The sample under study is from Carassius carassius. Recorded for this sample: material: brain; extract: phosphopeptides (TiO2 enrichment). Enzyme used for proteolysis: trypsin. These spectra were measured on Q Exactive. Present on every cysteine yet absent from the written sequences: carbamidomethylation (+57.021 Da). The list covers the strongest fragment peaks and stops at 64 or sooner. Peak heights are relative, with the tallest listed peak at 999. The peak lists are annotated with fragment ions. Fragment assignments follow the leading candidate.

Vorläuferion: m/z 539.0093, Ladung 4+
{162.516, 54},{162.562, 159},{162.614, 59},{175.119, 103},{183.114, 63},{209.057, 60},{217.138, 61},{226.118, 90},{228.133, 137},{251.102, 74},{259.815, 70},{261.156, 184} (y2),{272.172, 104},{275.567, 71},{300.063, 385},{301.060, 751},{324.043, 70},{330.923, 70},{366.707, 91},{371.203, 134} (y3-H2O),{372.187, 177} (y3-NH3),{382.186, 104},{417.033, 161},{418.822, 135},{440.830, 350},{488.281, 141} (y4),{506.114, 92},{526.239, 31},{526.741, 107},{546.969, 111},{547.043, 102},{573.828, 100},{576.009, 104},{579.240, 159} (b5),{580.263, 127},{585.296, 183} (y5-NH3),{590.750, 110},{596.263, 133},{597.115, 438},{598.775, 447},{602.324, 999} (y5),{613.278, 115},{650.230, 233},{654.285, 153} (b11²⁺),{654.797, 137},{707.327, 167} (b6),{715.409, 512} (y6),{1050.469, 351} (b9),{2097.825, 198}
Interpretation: GRM[+15.9949]SMKEVDEQMLNVQNK [0.55]; or GRMSM[+15.9949]KEVDEQMLNVQNK [0.35]
Neutral mass: 2152.008 Da